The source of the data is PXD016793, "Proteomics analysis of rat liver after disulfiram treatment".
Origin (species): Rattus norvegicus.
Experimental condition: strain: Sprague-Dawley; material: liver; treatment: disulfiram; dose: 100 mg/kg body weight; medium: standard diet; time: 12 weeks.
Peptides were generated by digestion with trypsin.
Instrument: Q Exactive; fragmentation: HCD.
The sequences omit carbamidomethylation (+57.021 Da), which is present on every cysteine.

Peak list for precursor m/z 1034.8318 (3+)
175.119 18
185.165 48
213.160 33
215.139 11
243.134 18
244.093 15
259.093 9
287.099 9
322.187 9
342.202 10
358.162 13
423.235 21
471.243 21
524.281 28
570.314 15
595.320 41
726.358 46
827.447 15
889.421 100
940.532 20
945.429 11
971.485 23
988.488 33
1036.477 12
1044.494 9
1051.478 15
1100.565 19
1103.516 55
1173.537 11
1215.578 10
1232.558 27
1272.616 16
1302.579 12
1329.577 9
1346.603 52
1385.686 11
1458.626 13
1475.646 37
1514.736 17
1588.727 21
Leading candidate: LVEEVKELCDGLELENEDVYMATTFR (0.99)
Modifications: only the fixed ones
Formula: C134H212N32O48S2
Monoisotopic mass: 3101.4573 Da
Share of listed intensity explained: 89%
Cleavages seen: 23 of 25
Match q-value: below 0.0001
Neutral mass: 3101.474 Da
Order not shown by the fragments: L1-V2, K6-E7
Fragment annotation:
175.119 18 y1+
185.165 48 a2+
213.160 33 b2+
215.139 11 int EL-CO
243.134 18 int EL
244.093 15 int EN
259.093 9 int EE
287.099 9 n/a
322.187 9 y2+
342.202 10 b3+
358.162 13 int VEE
423.235 21 y3+
471.243 21 b4+
524.281 28 y4+
570.314 15 b5+
595.320 41 y5+
726.358 46 y6+
827.447 15 b7+
889.421 100 y7+
940.532 20 b8+
945.429 11 n/a
971.485 23 n/a
988.488 33 y8+
1036.477 12 n/a
1044.494 9 n/a
1051.478 15 n/a
1100.565 19 b9+
1103.516 55 y9+
1173.537 11 n/a
1215.578 10 b10+
1232.558 27 y10+
1272.616 16 b11+
1302.579 12 n/a
1329.577 9 y11-NH3+
1346.603 52 y11+
1385.686 11 b12+
1458.626 13 y12-NH3+
1475.646 37 y12+
1514.736 17 b13+
1588.727 21 y13+